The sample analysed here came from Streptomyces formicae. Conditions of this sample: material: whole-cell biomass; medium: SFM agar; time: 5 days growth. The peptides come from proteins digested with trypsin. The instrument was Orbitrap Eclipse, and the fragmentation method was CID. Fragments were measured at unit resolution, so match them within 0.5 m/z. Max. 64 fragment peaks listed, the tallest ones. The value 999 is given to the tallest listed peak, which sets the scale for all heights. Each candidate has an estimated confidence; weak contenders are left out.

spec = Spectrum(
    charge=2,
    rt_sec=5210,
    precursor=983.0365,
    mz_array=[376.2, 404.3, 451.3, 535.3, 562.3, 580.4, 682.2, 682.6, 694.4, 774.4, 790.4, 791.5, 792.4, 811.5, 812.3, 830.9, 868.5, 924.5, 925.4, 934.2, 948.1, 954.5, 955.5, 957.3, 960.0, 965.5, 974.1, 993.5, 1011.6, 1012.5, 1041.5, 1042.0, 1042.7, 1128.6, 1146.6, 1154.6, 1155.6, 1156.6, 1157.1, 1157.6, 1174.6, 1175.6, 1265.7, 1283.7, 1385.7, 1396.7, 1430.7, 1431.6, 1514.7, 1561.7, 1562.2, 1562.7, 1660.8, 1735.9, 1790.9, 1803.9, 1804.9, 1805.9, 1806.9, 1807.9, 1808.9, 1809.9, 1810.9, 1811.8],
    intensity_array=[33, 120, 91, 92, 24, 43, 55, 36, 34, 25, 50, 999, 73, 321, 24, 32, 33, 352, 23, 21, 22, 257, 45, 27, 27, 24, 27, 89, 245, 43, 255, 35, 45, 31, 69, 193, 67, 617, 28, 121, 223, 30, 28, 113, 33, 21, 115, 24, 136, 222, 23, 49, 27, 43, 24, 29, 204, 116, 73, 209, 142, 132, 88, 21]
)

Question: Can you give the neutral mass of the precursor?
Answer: Applying (m/z − 1.00728) × 2 yields 1964.058 Da.

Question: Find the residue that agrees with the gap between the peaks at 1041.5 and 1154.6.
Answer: With a residue mass of 113.1, leucine or isoleucine (L/I) matches the gap of 113.1.

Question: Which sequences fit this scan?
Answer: [+304.2071]-VMFELSYPNEK[+304.2071], confident, 99%

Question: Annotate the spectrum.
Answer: a1 376.2, b1 404.3, y1 451.3, b2 535.3, y2-H2O 562.3, y2 580.4, b3 682.2, y3 694.4, y4-NH3 774.4, y4 791.5, y4 M+1 792.4, b4 811.5, b4 M+1 812.3, b5 924.5, b5 M+1 925.4, y5 954.5, y5 M+1 955.5, prec-H2O²⁺ 974.1, b6-H2O 993.5, b6 1011.6, b6 M+1 1012.5, y6 1041.5, a7 1146.6, y7 1154.6, y7 M+1 1155.6, b7-H2O 1156.6, b7 1174.6, b7 M+1 1175.6, y8-H2O 1265.7, y8 1283.7, b9 1385.7, y9 1430.7, y9 M+1 1431.6, b10 1514.7, y10 1561.7

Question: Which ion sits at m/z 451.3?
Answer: Peak m/z 451.3 -> y1: the last residue (K), charge 1+.

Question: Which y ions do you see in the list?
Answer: y1, y2, y3, y4, y5, y6, y7, y8, y9 and y10.